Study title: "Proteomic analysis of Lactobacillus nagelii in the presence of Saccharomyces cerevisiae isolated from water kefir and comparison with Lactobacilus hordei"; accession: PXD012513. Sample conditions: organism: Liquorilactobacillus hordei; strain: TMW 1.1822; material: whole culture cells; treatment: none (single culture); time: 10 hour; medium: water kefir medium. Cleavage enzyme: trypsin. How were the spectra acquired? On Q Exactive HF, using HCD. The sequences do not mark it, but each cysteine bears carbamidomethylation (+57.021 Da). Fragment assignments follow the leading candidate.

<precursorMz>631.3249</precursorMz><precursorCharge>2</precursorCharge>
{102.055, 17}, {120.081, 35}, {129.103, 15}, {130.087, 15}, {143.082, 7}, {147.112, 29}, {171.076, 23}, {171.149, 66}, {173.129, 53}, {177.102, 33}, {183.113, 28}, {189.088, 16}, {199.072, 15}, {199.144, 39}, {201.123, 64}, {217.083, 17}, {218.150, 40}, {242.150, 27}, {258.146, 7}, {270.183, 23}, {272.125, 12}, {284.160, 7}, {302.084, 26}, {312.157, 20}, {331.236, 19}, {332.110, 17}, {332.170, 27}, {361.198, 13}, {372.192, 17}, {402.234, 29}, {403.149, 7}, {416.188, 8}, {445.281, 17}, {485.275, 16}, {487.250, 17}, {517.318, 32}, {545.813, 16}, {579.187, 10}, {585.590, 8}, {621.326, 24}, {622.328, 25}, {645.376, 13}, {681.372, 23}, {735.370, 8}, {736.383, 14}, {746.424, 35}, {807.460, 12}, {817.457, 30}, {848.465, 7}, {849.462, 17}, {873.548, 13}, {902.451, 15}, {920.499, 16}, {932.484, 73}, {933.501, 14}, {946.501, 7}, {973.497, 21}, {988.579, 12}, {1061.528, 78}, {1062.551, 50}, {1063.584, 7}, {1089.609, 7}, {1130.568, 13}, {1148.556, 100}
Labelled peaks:
ion	m/z
y1+ +K	147.112
y2+ +A	218.150
y3+ +I	331.236
y4+ +W	517.318
y5+ +Q	645.376
y6+ +T	746.424
y7+ +A	817.457
y8+ +D	932.484
y9+ +E	1061.528
y10+ +S	1148.556
b2+ +IS	201.123
y1-H2O+	129.103
y1-NH3+	130.087
b2-H2O+	183.113
b3-H2O+	312.157
a2+	173.129
p-H2O++	622.328
int SE-CO	189.088
int SE-H2O	199.072
int SE	217.083
int SED	332.110
int SEDA	403.149
imm E	102.055
Candidate: ISEDATQWIAK
Chance of being right: 99%
Mods: none; Monoisotopic mass: 1260.6350 Da; Explained intensity: 50%; Backbone bonds with an ion: 10 of 10; Measured neutral mass: 1260.635 Da; Residues the ladder does not order: none